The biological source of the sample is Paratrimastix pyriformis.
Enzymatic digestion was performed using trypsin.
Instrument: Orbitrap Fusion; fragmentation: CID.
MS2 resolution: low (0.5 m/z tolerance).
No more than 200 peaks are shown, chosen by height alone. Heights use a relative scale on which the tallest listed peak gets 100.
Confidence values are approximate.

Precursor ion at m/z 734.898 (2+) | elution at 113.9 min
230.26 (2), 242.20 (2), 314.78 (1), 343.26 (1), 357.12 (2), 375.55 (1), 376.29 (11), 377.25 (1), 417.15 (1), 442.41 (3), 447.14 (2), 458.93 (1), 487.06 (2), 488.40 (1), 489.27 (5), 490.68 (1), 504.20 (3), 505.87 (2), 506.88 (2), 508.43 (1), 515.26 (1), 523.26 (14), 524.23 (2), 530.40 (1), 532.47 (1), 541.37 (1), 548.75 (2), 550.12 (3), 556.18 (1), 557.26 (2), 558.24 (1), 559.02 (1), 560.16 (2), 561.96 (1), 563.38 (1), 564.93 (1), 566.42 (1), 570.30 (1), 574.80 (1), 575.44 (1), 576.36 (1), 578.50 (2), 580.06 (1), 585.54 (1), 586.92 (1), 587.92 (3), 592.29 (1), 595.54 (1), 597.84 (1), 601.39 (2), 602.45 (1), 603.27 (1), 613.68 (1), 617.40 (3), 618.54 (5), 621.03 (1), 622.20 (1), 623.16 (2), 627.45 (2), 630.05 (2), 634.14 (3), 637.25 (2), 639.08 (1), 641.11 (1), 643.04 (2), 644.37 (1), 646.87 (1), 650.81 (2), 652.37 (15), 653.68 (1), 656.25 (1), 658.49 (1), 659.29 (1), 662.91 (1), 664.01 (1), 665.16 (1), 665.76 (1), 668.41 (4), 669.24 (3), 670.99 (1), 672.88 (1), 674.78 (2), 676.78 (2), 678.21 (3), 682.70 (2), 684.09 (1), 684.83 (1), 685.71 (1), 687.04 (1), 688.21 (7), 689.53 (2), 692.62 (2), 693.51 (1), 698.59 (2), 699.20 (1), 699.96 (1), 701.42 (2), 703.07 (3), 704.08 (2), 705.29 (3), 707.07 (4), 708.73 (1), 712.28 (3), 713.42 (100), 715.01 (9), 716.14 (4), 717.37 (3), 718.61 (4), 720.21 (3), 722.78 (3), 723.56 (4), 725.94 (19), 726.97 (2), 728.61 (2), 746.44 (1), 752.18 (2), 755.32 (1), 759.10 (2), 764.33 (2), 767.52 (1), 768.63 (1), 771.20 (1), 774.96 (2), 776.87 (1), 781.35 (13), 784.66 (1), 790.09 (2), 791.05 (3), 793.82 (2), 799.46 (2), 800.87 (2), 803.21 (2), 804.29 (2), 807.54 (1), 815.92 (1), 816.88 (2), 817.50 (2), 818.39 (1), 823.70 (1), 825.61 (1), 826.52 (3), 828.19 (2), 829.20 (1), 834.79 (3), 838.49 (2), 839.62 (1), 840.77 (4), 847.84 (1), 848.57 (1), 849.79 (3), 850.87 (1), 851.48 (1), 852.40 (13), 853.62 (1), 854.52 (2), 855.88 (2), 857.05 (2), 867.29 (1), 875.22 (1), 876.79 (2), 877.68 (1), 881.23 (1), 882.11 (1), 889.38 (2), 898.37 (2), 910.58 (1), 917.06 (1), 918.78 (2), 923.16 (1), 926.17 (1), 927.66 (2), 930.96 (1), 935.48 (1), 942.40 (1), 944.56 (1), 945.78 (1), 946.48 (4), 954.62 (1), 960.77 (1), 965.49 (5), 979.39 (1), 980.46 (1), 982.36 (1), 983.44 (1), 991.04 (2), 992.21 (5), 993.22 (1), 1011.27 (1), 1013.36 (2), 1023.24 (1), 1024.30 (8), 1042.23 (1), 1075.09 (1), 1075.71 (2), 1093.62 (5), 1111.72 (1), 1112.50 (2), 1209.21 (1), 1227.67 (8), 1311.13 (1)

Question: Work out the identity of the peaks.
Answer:
m/z 376.29: y1
m/z 523.26: y2
m/z 652.37: y3
m/z 781.35: y4
m/z 852.40: y5
m/z 965.49: y6
m/z 1112.50: y7
m/z 1227.67: y8
m/z 504.20: b4
m/z 617.40: b5
m/z 688.21: b6
m/z 817.50: b7
m/z 946.48: b8
m/z 1093.62: b9
m/z 725.94: prec-H2O^2+
m/z 377.25: y1 isotope
m/z 524.23: y2 isotope
m/z 818.39: b7 isotope

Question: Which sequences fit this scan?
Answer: LQDFLAEEFK[+229.1629], high, 99%